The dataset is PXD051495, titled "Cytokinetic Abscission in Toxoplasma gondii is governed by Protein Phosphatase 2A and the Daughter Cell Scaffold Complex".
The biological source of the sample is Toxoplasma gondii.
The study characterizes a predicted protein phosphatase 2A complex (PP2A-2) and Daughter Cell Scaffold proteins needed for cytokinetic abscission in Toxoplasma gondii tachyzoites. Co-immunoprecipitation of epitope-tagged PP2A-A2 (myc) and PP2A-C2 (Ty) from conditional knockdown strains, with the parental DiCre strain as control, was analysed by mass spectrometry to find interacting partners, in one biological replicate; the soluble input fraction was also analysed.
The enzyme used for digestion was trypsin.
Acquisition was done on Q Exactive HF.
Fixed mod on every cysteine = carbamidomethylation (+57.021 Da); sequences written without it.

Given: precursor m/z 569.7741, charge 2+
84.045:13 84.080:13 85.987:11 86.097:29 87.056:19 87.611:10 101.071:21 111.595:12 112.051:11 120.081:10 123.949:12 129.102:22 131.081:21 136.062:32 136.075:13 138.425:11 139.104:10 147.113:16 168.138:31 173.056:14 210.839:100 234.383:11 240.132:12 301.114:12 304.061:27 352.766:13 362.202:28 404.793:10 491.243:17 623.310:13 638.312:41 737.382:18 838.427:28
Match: DGQTVFESQK
Chance of being right: 0.99
Chemical formula: C48H75N13O19
Precursor error: +3.0 ppm
Explained intensity: 38%
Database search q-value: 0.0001
Neutral mass: 1137.534 Da
Marked peaks:
84.045 13 immonium E-H2O
84.080 13 immonium K-NH3
85.987 11 unknown
86.097 29 unknown
87.056 19 unknown
87.611 10 unknown
101.071 21 immonium Q
111.595 12 unknown
112.051 11 unknown
120.081 10 immonium F
123.949 12 unknown
129.102 22 y1-H2O
131.081 21 unknown
136.062 32 unknown
136.075 13 unknown
138.425 11 unknown
139.104 10 unknown
147.113 16 y1
168.138 31 unknown
173.056 14 b2
210.839 100 unknown
234.383 11 unknown
240.132 12 unknown
301.114 12 b3
304.061 27 unknown
352.766 13 unknown
362.202 28 y3
404.793 10 unknown
491.243 17 y4
623.310 13 unknown
638.312 41 y5
737.382 18 y6
838.427 28 y7